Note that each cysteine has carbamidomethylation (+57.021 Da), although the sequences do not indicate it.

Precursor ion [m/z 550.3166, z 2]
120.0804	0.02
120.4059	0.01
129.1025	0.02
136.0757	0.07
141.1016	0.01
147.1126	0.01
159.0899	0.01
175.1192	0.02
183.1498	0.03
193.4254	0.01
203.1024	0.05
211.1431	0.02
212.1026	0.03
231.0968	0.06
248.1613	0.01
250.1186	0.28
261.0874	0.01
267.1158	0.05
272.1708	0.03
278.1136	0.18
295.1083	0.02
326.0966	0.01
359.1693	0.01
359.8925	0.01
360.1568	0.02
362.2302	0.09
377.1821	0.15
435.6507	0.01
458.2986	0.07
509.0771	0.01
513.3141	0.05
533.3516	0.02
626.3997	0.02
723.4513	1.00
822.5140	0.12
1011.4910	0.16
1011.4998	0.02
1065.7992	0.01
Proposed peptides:
- NYVPLLQPR (confidence 99%)
Molecular formula: C51H82N14O13
Calculated monoisotopic mass: 1098.6186 Da
Error: +0.1 ppm
Matched intensity: 76%
Bond coverage: 6 of 8
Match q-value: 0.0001
From protein: Retinal-specific ATP-binding cassette transporter-like isoform X1 (LOC113505221, A0A7E5WS46)
Organism: Trichoplusia ni
Neutral mass: 1098.619 Da
Order not shown by the fragments: N1-Y2, L6-Q7
Labelled peaks:
120.0804	0.02 unknown
120.4059	0.01 unknown
129.1025	0.02 unknown
136.0757	0.07 immonium Y
141.1016	0.01 unknown
147.1126	0.01 unknown
159.0899	0.01 unknown
175.1192	0.02 y1
183.1498	0.03 int(PL-CO)
193.4254	0.01 unknown
203.1024	0.05 unknown
211.1431	0.02 int(PL)
212.1026	0.03 unknown
231.0968	0.06 unknown
248.1613	0.01 unknown
250.1186	0.28 a2
261.0874	0.01 b2-NH3
267.1158	0.05 unknown
272.1708	0.03 y2
278.1136	0.18 b2
295.1083	0.02 unknown
326.0966	0.01 unknown
359.1693	0.01 b3-H2O
359.8925	0.01 unknown
360.1568	0.02 b3-NH3
362.2302	0.09 y6²⁺
377.1821	0.15 b3
435.6507	0.01 unknown
458.2986	0.07 unknown
509.0771	0.01 unknown
513.3141	0.05 y4
533.3516	0.02 unknown
626.3997	0.02 y5
723.4513	1.00 y6
822.5140	0.12 y7
1011.4910	0.16 unknown
1011.4998	0.02 unknown
1065.7992	0.01 unknown

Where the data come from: Species listed for the study: Spodoptera frugiperda and Trichoplusia ni. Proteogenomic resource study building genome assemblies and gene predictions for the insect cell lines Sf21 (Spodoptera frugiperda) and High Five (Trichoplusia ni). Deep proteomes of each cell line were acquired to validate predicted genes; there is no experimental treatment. The sample: strain: High Five; material: cells; extract: tryptic peptides, high pH reversed-phase prefractionated; method: MaxQuant Andromeda peak list, HCD FTMS. The protein sample was treated with trypsin for digestion. Charge deconvolution was applied to those fragments whose charge was readable.